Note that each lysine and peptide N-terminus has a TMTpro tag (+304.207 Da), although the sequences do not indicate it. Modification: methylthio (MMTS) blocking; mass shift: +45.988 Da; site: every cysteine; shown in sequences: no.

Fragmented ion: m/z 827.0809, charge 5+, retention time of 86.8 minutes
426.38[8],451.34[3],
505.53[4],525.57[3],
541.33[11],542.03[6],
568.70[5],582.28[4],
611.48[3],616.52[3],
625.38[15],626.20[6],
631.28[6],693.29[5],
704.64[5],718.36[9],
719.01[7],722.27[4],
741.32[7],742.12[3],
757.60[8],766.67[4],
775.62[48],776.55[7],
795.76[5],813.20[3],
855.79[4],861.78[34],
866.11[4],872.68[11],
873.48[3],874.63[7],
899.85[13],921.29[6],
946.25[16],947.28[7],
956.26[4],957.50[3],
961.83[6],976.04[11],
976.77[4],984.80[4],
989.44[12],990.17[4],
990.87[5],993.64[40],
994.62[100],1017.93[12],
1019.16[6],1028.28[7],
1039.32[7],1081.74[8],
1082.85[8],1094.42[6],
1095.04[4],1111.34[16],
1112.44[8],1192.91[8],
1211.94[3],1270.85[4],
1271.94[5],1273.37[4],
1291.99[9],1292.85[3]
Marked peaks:
* 451.34 = y1
* 541.33 = y4^2+
* 625.38 = b6^2+
* 718.36 = b7^2+
* 775.62 = b8^2+
* 861.78 = y14^3+
* 872.68 = y7^2+
* 899.85 = y15^3+
* 946.25 = y8^2+
* 1017.93 = b18^3+
* 1081.74 = y4
* 1111.34 = y11^2+
* 1192.91 = y12^2+
* 1291.99 = y14^2+
Hits:
* NKPTSLWNPTYGSWFTEKPTKK [almost certain, 99%]
Formula: C162[13C]35H305N35[15N]10O49; Monoisotopic mass: 4130.3636 Da; Error: +1.1 ppm; Cleavages seen: 9 of 21; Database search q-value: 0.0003; Source protein: ALK tyrosine kinase receptor (ALK, Q9UM73); Neutral mass: 4130.368 Da; Residues the ladder does not order: N1-L6, P9-T10, G12-W14, T16-K18, P19-K21

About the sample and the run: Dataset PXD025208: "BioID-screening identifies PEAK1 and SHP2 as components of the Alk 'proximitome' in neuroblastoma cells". The biological source of the sample is Homo sapiens. Sample details: strain: neuroblastoma cell line expressing inducible ALK-BirA*; material: cells; extract: streptavidin pull-down of biotinylated proteins. Digestion enzyme: trypsin. Tandem mass spectra were obtained on Orbitrap Fusion Lumos by means of CID fragmentation. Fragment tolerance: 0.5 m/z.